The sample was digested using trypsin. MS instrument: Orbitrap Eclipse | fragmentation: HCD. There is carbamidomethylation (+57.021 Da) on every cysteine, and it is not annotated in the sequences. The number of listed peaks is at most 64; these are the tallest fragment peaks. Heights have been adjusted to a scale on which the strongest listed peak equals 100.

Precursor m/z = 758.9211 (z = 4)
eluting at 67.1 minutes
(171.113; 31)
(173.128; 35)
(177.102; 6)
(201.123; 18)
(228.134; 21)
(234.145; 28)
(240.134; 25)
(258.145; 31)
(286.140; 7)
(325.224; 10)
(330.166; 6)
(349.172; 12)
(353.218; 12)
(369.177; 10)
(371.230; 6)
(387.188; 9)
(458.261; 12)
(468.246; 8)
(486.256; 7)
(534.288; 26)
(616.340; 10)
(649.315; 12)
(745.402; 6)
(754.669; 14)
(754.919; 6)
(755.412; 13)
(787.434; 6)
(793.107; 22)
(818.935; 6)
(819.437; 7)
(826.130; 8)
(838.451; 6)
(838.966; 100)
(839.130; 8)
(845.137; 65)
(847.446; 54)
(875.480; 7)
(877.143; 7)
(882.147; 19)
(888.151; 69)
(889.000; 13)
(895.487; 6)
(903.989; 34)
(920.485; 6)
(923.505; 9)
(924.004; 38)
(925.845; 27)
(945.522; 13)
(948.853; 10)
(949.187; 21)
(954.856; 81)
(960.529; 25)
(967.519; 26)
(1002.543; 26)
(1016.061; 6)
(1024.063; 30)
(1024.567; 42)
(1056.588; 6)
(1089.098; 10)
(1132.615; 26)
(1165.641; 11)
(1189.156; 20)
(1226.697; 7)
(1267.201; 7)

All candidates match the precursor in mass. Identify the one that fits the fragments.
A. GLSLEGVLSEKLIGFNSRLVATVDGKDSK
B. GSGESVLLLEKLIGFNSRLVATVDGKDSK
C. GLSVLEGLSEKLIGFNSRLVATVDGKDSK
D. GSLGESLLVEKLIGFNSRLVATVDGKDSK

A, namely GLSLEGVLSEKLIGFNSRLVATVDGKDSK.

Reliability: 99%
Annotation: 234.145 (y2) | 349.172 (y3) | 534.288 (y5) | 649.315 (y6) | 1132.615 (y11) | 745.402 (y14^2+) | 818.935 (y15^2+) | 847.446 (y16^2+) | 903.989 (y17^2+) | 960.529 (y18^2+) | 1089.098 (y20^2+) | 755.412 (y21^3+) | 1189.156 (y22^2+) | 793.107 (y22^3+) | 826.130 (y23^3+) | 1267.201 (y24^2+) | 845.137 (y24^3+) | 888.151 (y25^3+) | 925.845 (y26^3+) | 954.856 (y27^3+) | 171.113 (b2) | 258.145 (b3) | 371.230 (b4) | 1226.697 (b12) | 1016.061 (y19-17^2+) | 240.134 (b3-18) | 353.218 (b4-18) | 754.669 (p-17^4+) | 173.128 (int(LS-28)) | 201.123 (int(LS)) | 286.140 (int(EGV)) | 330.166 (int(SLE)) | 387.188 (int(SLEG)) | 458.261 (int(LSEK)) | 754.919 (p-17^4+ isotope) | 819.437 (y15^2+ isotope)